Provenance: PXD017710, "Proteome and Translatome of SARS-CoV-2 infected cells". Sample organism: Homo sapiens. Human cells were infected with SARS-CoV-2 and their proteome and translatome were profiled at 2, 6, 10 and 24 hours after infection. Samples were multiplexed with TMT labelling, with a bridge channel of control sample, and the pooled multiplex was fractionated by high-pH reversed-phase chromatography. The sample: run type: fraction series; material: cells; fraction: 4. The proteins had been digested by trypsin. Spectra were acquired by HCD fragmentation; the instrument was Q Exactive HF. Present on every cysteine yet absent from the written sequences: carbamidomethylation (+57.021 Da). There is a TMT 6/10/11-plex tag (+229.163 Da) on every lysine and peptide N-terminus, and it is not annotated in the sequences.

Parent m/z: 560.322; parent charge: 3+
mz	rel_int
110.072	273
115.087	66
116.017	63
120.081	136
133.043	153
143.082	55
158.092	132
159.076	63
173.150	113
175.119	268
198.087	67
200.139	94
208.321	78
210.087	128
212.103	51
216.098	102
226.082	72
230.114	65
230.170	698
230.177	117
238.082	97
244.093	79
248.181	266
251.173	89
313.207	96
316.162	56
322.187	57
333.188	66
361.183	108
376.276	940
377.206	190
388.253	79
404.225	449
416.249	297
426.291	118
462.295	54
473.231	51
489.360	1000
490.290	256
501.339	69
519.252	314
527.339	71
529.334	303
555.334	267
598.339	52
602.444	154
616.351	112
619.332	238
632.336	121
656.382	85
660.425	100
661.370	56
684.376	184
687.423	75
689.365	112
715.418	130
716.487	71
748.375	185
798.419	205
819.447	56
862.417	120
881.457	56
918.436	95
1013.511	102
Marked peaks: 489.360 [y2] | 376.276 [y1] | 230.170 [intact tag] | 555.334 [b3-CH4SO] | 490.290 [b2] | 619.332 [b3] | 798.419 [b5-CH4SO] | 377.206 [b1] | 748.375 [b4] | 684.376 [b4-CH4SO] | 602.444 [y3] | 862.417 [b5] | 426.291 [b2-CH4SO] | 1013.511 [b7-CH4SO] | 716.487 [y4] | 462.295 [a2]
Putative peptide: M[+15.9949]LEENTNILK
Estimated confidence: 0.99
Theoretical neutral mass: 1677.9377 Da
Bond coverage: 9 of 9
Protein match: Tropomodulin-3 (TMOD3, Q9NYL9)
Species: Homo sapiens
Observed mass: 1677.944 Da
Residues whose order the peaks leave open: none